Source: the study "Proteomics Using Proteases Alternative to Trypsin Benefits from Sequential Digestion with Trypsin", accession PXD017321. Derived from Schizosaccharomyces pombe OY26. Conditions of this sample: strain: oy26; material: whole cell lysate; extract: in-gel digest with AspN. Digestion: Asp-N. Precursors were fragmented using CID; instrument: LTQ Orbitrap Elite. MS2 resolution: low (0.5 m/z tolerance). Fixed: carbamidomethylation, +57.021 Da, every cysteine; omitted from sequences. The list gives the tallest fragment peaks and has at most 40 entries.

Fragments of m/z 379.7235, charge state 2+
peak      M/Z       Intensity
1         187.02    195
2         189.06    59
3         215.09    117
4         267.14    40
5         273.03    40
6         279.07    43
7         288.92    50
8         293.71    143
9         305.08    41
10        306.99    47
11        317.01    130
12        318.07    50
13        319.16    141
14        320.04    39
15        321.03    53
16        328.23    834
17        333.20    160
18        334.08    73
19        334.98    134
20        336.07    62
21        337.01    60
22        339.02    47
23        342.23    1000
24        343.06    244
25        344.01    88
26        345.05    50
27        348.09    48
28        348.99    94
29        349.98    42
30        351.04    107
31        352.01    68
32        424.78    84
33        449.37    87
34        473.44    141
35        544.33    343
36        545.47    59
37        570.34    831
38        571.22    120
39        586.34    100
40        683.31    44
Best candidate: VDLNKLG (confidence 0.45); alternatively DVKNILG (confidence 0.40)
The fragments do not clearly separate these candidates.
Observed mass: 757.432 Da
Fragment annotation for the leading candidate: 189.06 y2 | 544.33 y5 | 215.09 b2 | 328.23 b3 | 570.34 b5 | 683.31 b6 | 342.23 b6^2+ | 187.02 a2 | 545.47 y5 M+1 | 571.22 b5 M+1